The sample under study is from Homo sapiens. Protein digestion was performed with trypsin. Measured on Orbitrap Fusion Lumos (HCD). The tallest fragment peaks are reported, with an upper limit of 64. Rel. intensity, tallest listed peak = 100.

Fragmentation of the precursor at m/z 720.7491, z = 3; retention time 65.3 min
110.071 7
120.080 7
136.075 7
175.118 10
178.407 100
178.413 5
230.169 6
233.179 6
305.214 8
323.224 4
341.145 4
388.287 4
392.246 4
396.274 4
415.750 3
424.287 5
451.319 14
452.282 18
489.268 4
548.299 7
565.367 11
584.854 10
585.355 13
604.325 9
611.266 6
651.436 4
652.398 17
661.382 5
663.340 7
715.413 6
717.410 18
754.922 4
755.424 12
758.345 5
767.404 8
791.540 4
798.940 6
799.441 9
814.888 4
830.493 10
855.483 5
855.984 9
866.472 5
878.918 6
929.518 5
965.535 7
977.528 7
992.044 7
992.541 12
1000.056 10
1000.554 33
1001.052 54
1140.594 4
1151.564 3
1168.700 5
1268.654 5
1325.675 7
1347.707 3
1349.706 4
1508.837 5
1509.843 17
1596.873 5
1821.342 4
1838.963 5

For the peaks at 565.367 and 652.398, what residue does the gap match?
Observed 87.031, residue mass 87.032, matched to serine (S).

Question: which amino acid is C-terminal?
The residue is arginine (R).

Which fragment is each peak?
[(175.118, "y1 +R"), (791.540, "y4 +ALK(tmtpro)"), (396.274, "y4++"), (1168.700, "y7 +TFE"), (584.854, "y7++"), (1508.837, "y10 +PQD"), (754.922, "y10++"), (452.282, "b1 +(tmtpro)-F"), (565.367, "b2 +L"), (652.398, "b3 +S"), (992.541, "b6 +PQD"), (424.287, "a1"), (120.080, "Imm-F"), (305.214, "tag ion"), (585.355, "y7++ 13C")]

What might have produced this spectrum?
  (tmtpro)-FLSPQDTFEALK(tmtpro)R (firm)

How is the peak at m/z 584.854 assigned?
At m/z 584.854: y7++, corresponding to the last 7 residues (TFEALKR), charge 2+.